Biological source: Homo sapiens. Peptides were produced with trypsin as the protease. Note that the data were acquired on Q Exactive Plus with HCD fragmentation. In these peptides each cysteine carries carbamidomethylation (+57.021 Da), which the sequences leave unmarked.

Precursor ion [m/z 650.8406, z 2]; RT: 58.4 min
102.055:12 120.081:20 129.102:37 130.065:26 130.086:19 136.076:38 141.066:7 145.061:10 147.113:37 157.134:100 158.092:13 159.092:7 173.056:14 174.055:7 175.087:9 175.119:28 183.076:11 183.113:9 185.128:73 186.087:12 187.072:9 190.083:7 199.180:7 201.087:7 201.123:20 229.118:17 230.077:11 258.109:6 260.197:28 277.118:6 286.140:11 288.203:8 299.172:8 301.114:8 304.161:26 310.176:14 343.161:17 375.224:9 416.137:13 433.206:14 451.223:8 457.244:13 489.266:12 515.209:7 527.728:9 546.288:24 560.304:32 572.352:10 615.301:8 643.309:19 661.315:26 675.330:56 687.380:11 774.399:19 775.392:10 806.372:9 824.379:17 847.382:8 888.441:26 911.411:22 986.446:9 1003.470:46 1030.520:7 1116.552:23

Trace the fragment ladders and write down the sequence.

The precursor sits at m/z 650.8406 with charge 2+, so the neutral mass is 1299.667 Da.

Series: y; read from: C-terminus; start: water plus a proton (19.018):
y1 147.113: +128.095 = K
y2 260.197: +113.084 = L/I
y3 375.224: +115.027 = D
y4 489.266: +114.042 = N
y5 560.304: +71.038 = A
y6 675.330: +115.026 = D
y7 774.399: +99.069 = V
y8 888.441: +114.042 = N
y9 1003.470: +115.029 = D
y10 1116.552: +113.082 = L/I
From the last y ion up to MH+: 184.12 = a gap consistent with A + L/I

Together the steps give (184.12 Da)LDNVDANDLK, with each open stretch written as its mass. L stands for leucine or isoleucine, which have the same mass.

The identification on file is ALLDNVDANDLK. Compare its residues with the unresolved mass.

- AL: calculated 184.121, observed 184.12
The whole peptide comes to 1299.667 Da, against 1299.667 measured.

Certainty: 0.99
Peak identities:
129.102	y1-H2O
130.086	y1-NH3
147.113	y1
157.134	a2
158.092	int. AN-CO
185.128	b2
186.087	int. AN
187.072	int. DA
201.123	int. LD-CO
229.118	int. LD
230.077	int. DN
260.197	y2
286.140	int. VDA
301.114	int. DAN
343.161	int. LDN
375.224	y3
489.266	y4
560.304	y5
675.330	y6
774.399	y7
888.441	y8
986.446	y9-NH3
1003.470	y9
1116.552	y10